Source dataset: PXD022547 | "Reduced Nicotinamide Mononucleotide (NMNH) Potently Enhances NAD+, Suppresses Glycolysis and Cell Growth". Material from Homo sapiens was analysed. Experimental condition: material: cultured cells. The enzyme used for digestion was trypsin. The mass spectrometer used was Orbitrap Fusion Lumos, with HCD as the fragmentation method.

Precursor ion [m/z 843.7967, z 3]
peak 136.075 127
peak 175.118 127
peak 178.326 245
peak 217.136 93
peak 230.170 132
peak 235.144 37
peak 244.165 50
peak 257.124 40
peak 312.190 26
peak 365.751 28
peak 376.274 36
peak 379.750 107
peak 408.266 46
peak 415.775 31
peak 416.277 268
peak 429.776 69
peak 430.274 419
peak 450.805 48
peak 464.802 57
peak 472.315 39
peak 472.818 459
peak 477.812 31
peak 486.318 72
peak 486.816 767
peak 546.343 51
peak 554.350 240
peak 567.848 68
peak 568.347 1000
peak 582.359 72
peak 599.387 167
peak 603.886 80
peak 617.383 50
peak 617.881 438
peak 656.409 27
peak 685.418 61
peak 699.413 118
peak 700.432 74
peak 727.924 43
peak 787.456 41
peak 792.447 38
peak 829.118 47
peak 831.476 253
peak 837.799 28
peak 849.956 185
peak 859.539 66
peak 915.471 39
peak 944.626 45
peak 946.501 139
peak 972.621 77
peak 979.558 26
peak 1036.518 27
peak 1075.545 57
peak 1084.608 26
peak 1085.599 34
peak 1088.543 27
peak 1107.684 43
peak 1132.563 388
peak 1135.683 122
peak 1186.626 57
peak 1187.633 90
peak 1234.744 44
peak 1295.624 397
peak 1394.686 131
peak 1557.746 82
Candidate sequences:
- (+229.16)-K(+229.16)GNTLYVYGEDMTPTLLR | high, 99%
Species: Homo sapiens
Identified fragments:
175.118	y1
599.387	y5
700.432	y6
831.476	y7
946.501	y8
1075.545	y9
1132.563	y10
1295.624	y11
1394.686	y12
1557.746	y13
379.750	b3^2+
859.539	b4
430.274	b4^2+
972.621	b5
486.816	b5^2+
1135.683	b6
568.347	b6^2+
1234.744	b7
617.881	b7^2+
699.413	b8^2+
727.924	b9^2+
792.447	b10^2+
849.956	b11^2+
915.471	b12^2+
582.359	y5-NH3
477.812	b5-H2O^2+
944.626	a5
1107.684	a6
837.799	p-H2O^3+
312.190	internal-PTL
136.075	immonium Y
230.170	whole tag